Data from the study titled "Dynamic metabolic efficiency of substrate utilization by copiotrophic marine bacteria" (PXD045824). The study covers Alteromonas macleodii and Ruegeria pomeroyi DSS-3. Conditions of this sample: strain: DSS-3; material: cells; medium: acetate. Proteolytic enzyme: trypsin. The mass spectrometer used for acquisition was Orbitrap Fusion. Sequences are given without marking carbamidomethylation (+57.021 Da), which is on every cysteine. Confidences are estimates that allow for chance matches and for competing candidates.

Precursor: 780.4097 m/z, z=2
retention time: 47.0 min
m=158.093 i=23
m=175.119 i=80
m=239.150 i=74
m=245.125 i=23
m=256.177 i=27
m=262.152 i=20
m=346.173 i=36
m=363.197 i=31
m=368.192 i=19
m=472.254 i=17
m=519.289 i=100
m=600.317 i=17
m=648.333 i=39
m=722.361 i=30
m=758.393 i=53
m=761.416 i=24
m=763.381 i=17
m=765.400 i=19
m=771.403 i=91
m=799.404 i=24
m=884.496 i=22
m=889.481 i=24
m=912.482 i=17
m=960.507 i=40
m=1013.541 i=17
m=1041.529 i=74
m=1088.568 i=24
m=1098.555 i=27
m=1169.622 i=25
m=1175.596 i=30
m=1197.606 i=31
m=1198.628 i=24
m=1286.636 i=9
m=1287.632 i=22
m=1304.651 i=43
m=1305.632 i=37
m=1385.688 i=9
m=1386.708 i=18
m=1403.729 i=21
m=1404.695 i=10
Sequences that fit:
1. VRESQAQIEGVTSR (prob. 99%)
Modified residues: none | Chemical formula: C63H110N22O24 | Backbone bonds with an ion: 12 of 13 | Organism: Ruegeria pomeroyi | Neutral mass: 1558.805 Da
Fragment annotation:
m=158.093 i=23 "y1-NH3"
m=175.119 i=80 "y1"
m=239.150 i=74 "b2-NH3"
m=245.125 i=23 "y2-NH3"
m=256.177 i=27 "b2"
m=262.152 i=20 "y2"
m=346.173 i=36 "y3-NH3"
m=363.197 i=31 "y3"
m=368.192 i=19 "b3-NH3"
m=472.254 i=17 "b4"
m=519.289 i=100 "y5"
m=600.317 i=17 "b5"
m=648.333 i=39 "y6"
m=722.361 i=30 "y13-NH3^2"
m=758.393 i=53 "none"
m=761.416 i=24 "y7"
m=763.381 i=17 "none"
m=765.400 i=19 "none"
m=771.403 i=91 "prec-H2O^2"
m=799.404 i=24 "b7"
m=884.496 i=22 "a8"
m=889.481 i=24 "y8"
m=912.482 i=17 "b8"
m=960.507 i=40 "y9"
m=1013.541 i=17 "a9"
m=1041.529 i=74 "b9"
m=1088.568 i=24 "y10"
m=1098.555 i=27 "b10"
m=1169.622 i=25 "a11"
m=1175.596 i=30 "y11"
m=1197.606 i=31 "b11"
m=1198.628 i=24 "none"
m=1286.636 i=9 "y12-H2O"
m=1287.632 i=22 "y12-NH3"
m=1304.651 i=43 "y12"
m=1305.632 i=37 "none"
m=1385.688 i=9 "b13"
m=1386.708 i=18 "none"
m=1403.729 i=21 "none"
m=1404.695 i=10 "none"